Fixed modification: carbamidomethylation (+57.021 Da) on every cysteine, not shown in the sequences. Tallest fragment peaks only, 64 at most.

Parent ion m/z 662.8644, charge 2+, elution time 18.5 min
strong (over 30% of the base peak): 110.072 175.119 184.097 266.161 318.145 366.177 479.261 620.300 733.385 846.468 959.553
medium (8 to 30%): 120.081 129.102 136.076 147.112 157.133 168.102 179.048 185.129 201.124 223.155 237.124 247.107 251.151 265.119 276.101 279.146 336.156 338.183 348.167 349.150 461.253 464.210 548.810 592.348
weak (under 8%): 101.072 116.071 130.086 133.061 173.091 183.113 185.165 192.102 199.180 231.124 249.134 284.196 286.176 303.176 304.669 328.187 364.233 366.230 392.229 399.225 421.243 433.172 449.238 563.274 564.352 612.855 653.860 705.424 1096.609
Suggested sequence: K(succ)HLIIGVSSDR (firm)
Chemical formula: C57H97N17O19 | Calculated mass: 1323.7147 Da | Explained intensity: 59% | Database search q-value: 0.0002 | Taxon: Mus musculus | Precursor neutral mass: 1323.714 Da | Order taken from the database: S8-D10
Fragment assignments:
ion	m/z
imm(H)	110.072
y1	175.119
a1	201.124
HL-CO internal	223.155
HL internal	251.151
IIG internal	284.196
a2	338.183
b2-H2O	348.167
b2-NH3	349.150
HLI internal	364.233
b2	366.177
b3-H2O	461.253
y4	464.210
b3	479.261
y10(2+)	548.810
y5	563.274
a4	564.352
b4	592.348
y6	620.300
precursor-H2O(2+)	653.860
b5	705.424
y7	733.385
y8	846.468
y9	959.553
y10	1096.609

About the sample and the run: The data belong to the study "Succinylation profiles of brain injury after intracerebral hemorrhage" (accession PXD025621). The sample was prepared from Mus musculus. The digest was prepared with trypsin. Note that the data were acquired on Q Exactive HF with HCD fragmentation.